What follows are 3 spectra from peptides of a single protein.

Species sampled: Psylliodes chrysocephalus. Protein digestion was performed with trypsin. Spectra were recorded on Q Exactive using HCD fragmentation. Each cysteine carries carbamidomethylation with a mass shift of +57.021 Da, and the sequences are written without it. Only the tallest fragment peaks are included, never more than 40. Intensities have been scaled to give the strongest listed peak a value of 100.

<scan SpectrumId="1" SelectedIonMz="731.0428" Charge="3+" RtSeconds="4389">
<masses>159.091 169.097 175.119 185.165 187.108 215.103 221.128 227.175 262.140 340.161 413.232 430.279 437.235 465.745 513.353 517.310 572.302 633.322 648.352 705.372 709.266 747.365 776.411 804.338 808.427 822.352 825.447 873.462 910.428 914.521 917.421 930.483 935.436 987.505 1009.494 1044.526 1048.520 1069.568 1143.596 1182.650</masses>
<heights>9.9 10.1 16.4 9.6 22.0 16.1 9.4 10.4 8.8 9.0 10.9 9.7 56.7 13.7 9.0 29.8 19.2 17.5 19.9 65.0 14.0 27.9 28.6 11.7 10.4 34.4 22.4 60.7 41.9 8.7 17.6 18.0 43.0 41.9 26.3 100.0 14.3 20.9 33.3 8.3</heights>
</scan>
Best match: FTDETDILIVGGGPAGMSAAIR
Confidence: 0.99
Peak annotations:
175.119  y1
430.279  y4
517.310  y5
648.352  y6
705.372  y7
776.411  y8
873.462  y9
437.235  y9²⁺
930.483  y10
465.745  y10²⁺
987.505  y11
1044.526  y12
1143.596  y13
572.302  y13²⁺
709.266  b6
822.352  b7
935.436  b8
1048.520  b9
804.338  b7-H2O
917.421  b8-H2O
221.128  a2
169.097  internal-PA
227.175  internal-IL

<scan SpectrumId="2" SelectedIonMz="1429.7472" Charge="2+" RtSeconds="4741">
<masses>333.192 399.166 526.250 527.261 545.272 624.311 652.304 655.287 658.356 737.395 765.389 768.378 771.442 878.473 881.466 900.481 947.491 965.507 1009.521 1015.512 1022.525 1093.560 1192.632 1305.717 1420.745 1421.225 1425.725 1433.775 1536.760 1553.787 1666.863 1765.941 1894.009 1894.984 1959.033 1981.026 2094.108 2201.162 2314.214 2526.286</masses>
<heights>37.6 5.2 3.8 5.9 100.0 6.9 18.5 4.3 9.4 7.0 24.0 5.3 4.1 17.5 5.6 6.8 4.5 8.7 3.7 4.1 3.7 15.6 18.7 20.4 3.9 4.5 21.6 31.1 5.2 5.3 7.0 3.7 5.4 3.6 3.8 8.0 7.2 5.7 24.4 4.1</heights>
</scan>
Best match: ASEIGGHILSGAVIQPEALDELIPDWK
Confidence: 0.99
Peak annotations:
333.192  y2
545.272  y4
658.356  y5
771.442  y6
900.481  y7
1015.512  y8
1425.725  y12
1553.787  y13
1666.863  y14
1765.941  y15
1894.009  y17
1981.026  y18
2094.108  y19
652.304  b7
765.389  b8
878.473  b9
965.507  b10
1022.525  b11
1093.560  b12
1192.632  b13
1305.717  b14
1433.775  b15
1959.033  b20
2201.162  b22
2314.214  b23
527.261  y4-H2O
1536.760  y13-NH3
624.311  a7
737.395  a8
1420.745  p-H2O²⁺
1421.225  p-NH3²⁺
399.166  internal-PDW
526.250  internal-PEALD

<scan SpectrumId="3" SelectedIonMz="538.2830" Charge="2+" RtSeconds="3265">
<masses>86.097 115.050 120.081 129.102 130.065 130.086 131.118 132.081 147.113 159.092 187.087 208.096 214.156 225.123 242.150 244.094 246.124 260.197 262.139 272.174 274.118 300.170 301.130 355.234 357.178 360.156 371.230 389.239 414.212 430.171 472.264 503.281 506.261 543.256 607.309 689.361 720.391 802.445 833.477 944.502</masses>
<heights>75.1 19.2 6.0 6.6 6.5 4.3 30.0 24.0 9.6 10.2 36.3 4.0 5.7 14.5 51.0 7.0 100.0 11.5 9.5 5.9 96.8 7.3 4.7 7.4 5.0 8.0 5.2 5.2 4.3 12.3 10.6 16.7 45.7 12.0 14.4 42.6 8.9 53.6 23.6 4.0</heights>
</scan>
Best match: SWIWNELK
Confidence: 0.99
Peak annotations:
147.113  y1
260.197  y2
389.239  y3
503.281  y4
689.361  y5
802.445  y6
274.118  b2
129.102  y1-H2O
130.086  y1-NH3
371.230  y3-H2O
246.124  a2
244.094  internal-NE
272.174  internal-WI-CO
300.170  internal-WI
301.130  internal-WN
357.178  internal-NEL
414.212  internal-IWN
430.171  internal-WNE
543.256  internal-IWNE
86.097  immonium L/I
159.092  immonium W
Looks chimeric with: LQLLTPFDK (2+), giving b2 242.150, y2 262.139, b3 355.234, y4 506.261, y5 607.309, y6 720.391, y7 833.477

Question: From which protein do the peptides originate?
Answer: Electron transfer flavoprotein-ubiquinone oxidoreductase (PSYICH_LOCUS3853, A0A9P0CIP4).

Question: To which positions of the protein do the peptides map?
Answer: FTDETDILIVGGGPAGMSAAIR (48-69), ASEIGGHILSGAVIQPEALDELIPDWK (89-115), SWIWNELK (423-430).

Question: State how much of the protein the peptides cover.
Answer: 57 of 597 residues covered (10%).